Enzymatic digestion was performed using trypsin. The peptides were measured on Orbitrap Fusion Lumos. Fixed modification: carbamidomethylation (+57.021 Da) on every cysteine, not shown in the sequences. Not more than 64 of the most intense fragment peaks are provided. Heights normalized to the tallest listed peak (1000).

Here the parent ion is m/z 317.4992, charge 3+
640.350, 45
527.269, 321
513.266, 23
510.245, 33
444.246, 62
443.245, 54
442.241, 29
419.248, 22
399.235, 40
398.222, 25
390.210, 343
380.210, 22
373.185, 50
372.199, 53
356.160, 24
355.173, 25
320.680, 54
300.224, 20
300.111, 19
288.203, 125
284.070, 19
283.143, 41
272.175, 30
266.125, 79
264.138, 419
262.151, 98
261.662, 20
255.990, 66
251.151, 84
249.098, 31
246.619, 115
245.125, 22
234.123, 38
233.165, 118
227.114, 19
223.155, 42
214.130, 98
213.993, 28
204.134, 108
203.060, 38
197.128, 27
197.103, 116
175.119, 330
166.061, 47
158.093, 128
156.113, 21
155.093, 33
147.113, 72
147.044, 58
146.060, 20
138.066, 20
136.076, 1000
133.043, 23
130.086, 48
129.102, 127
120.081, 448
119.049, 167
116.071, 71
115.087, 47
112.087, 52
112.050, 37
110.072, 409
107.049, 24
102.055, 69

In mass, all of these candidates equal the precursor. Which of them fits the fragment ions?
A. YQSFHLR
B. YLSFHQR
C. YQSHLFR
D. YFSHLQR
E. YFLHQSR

Answer: E
Matched ions (b and y): 2 for A, 1 for B, 1 for C, 3 for D and 7 for E.

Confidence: high, 99%
Peaks accounted for: 110.07 (H immonium) | 112.09 (R-NH3 immonium) | 120.08 (F immonium) | 136.08 (Y immonium) | 158.09 (y1-NH3) | 175.12 (y1) | 223.16 (LH-CO internal) | 245.13 (y2-NH3) | 251.15 (LH internal) | 262.15 (y2) | 264.14 (y4^2+) | 266.13 (HQ internal) | 283.14 (a2) | 320.68 (y5^2+) | 372.20 (y3-H2O) | 373.19 (y3-NH3) | 390.21 (y3) | 510.25 (y4-NH3) | 527.27 (y4) | 640.35 (y5)